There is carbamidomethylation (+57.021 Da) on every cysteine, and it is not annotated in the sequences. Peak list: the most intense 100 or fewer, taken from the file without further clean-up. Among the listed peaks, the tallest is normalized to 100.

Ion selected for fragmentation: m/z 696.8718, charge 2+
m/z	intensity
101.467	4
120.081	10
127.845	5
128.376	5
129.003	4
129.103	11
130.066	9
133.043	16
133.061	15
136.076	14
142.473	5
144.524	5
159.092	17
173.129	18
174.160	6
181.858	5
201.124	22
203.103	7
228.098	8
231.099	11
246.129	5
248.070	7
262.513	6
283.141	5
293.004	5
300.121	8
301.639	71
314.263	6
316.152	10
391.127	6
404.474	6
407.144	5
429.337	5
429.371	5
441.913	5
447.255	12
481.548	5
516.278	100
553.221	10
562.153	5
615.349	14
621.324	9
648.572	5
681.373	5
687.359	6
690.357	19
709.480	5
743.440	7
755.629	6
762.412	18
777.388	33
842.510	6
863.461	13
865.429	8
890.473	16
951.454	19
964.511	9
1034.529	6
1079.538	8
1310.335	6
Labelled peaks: immonium F 120.081, y1-18 129.103, a2 173.129, b2 201.124, internal-SLD 316.152, y5 516.278, y6 615.349, y7 762.412, y8 863.461, y9 964.511, y10 1079.538
Assignment: LSLDTTFVPNTGK
Chance of being right: 0.99
Next best: none in contention
Mods: none; Monoisotopic mass: 1391.7296 Da; Bond coverage: 7 of 12; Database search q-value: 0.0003; Residues the ladder does not order: L1-S2, P9-K13

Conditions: The sample was prepared from Xenopus laevis. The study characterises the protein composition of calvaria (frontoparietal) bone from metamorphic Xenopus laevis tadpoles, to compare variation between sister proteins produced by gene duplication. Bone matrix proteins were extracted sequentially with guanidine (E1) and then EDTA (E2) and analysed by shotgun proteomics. The sample: material: calvaria bone (frontoparietal); time: stage NF60 (metamorphic tadpole). Protein digestion was performed with trypsin. What were the spectra measured on? Q Exactive HF-X. Fragments with a clear isotope pattern were recalculated as singly charged ions.